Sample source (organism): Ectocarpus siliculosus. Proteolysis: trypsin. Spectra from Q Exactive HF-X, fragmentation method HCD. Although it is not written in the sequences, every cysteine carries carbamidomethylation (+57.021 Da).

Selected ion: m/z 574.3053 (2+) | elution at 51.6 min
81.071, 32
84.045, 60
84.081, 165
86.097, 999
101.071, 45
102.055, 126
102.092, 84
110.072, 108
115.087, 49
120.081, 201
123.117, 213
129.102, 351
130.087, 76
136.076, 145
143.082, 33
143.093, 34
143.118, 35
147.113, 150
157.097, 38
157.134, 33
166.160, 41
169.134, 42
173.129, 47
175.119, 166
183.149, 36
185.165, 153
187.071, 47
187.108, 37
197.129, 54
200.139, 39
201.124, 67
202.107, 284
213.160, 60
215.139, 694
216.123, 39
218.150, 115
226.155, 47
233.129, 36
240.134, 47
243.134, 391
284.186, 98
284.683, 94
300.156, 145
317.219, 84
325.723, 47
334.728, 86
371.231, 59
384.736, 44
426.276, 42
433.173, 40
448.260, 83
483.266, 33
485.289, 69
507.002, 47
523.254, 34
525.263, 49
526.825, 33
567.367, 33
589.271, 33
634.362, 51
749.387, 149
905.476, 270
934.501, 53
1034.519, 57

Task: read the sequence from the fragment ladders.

Precursor (2+) at m/z 574.3053: neutral mass 1146.596 Da.

y fragments, read from the C-terminus, starting with one water and one proton (19.018):
y1 147.113: +128.095 = K
y2 218.150: +71.037 = A
y3 317.219: +99.069 = V
y4 448.260: +131.041 = M
y6 634.362: +186.102 = a gap that fits S + V (order open)
y7 749.387: +115.025 = D
y ion 905.476: +156.089 = a gap that fits R, or G + V (order open)
y ion 1034.519: +129.043 = E
Gap from the last y ion to MH+: 113.08 = L/I

Beginning at a proton (1.007), read the b ions from the N-terminus:
b2 243.134: +242.127 = a gap that fits E + L/I, or K + N (order open)
b3 300.156: +57.022 = G

b 300.156 plus y 749.387 differs from the neutral mass plus two protons by 99.07 = V

Combined: LEGVD(186.102 Da)MVAK. These steps give only the mass of each gap. L is written for L/I.

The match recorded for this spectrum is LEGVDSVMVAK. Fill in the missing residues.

186.102: SV, 186.100 by calculation
Total: 1146.595 Da calculated, 1146.596 Da from the precursor.

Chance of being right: 99%
Ions assigned:
mz,ion
147.113,y1
218.150,y2
317.219,y3
448.260,y4
634.362,y6
749.387,y7
905.476,y9
1034.519,y10
243.134,b2
300.156,b3
129.102,y1-H2O
130.087,y1-NH3
200.139,y2-H2O
201.124,y2-NH3
215.139,a2
157.097,internal GV
187.071,internal EG
187.108,internal SV
433.173,internal DSVM
84.045,immonium E-H2O
84.081,immonium K-NH3
86.097,immonium L/I
102.055,immonium E